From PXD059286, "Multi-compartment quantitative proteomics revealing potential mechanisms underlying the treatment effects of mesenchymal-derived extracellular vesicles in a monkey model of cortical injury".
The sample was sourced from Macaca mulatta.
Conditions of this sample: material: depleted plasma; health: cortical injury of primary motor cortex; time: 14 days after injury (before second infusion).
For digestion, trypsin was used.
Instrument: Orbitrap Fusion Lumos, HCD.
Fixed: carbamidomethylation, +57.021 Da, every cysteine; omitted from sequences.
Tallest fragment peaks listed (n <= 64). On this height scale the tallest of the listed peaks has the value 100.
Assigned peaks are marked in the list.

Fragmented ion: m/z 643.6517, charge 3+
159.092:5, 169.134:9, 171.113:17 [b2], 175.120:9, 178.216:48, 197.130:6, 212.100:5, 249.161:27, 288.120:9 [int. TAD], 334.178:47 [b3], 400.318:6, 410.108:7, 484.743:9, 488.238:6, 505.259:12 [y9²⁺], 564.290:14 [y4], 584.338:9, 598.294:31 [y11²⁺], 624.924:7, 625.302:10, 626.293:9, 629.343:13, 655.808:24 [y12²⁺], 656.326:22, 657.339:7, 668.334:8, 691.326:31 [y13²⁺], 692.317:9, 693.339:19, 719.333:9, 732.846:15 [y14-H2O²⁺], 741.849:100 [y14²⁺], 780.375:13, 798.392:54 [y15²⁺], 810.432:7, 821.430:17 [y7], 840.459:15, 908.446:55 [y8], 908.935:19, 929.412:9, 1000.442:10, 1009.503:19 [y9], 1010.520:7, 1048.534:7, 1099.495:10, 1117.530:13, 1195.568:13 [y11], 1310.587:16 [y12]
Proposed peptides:
1. LGYITADGETSGSITCRK | 99%
Elemental formula: C80H133N23O30S
Calculated monoisotopic mass: 1927.9309 Da
Intensity explained: 56%
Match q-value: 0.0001